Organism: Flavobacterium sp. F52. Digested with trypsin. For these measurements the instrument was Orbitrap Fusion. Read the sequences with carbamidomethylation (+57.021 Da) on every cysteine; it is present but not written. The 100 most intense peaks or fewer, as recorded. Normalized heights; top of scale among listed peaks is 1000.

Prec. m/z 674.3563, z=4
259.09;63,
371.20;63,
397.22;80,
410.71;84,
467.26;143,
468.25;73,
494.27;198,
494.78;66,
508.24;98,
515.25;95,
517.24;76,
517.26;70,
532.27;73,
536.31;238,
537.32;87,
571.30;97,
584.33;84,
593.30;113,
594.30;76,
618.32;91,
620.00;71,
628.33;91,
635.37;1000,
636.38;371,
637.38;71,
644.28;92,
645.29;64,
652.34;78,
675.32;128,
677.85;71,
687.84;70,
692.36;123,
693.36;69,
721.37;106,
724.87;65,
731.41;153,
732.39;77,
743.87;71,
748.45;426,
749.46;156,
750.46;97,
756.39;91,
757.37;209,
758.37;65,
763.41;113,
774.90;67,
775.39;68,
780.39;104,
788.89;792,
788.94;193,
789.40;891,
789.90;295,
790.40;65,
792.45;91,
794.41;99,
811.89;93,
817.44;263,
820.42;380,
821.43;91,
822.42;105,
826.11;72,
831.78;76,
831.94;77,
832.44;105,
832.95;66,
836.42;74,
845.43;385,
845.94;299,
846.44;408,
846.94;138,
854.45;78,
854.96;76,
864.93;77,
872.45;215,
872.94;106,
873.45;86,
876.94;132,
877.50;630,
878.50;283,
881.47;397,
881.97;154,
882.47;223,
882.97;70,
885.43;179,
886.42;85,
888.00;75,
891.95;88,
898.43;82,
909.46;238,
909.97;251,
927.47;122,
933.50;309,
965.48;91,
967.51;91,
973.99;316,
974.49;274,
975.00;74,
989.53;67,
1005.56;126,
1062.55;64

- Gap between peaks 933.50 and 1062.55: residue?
  The separation is 129.05, consistent with glutamate (E) at residue mass 129.04.

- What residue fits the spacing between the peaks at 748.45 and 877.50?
  With a residue mass of 129.04, glutamate (E) matches the gap of 129.05.

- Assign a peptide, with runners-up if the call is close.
  TTFKDVAGLEGAKEEIQEIVEFLK (99%)

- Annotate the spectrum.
  - y4, 536.31
- y5, 635.37
- y6, 748.45
- y7, 877.50
- y8, 1005.56
- y15^2+, 881.47
- b5, 593.30
- b6, 692.36
- b8, 820.42
- b8^2+, 410.71
- b9, 933.50
- b9^2+, 467.26
- b10, 1062.55
- b15^2+, 788.89
- b16^2+, 845.43
- b17^2+, 909.46
- b18^2+, 973.99
- y8-H2O^2+, 494.27
- y15-H2O^2+, 872.45
- b15-NH3^2+, 780.39
- b16-H2O^2+, 836.42
- b18-NH3^2+, 965.48
- internal-EE, 259.09
- b5 13C, 594.30
- y5 13C, 636.38
- y5 13C2, 637.38
- b6 13C, 693.36
- y6 13C, 749.46
- y6 13C2, 750.46
- b15^2+ 13C, 789.40
- b15^2+ 13C2, 789.90
- b15^2+ 13C3, 790.40
- b16^2+ 13C, 845.94
- b16^2+ 13C2, 846.44
- b16^2+ 13C3, 846.94
- y15-H2O^2+ 13C, 872.94
- y15-H2O^2+ 13C2, 873.45
- y7 13C, 878.50
- y15^2+ 13C, 881.97
- y15^2+ 13C2, 882.47
- y15^2+ 13C3, 882.97
- b17^2+ 13C, 909.97
- b18^2+ 13C, 974.49
- b18^2+ 13C2, 975.00

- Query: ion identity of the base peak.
  m/z 635.37: y5, the last 5 residues (VEFLK), charge 1+.

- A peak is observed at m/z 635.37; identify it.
  The peak at m/z 635.37 is the ion y5, which here means the last 5 residues (VEFLK), charge 1+.

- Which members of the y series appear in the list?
  y4, y5, y6, y7, y8 and y15.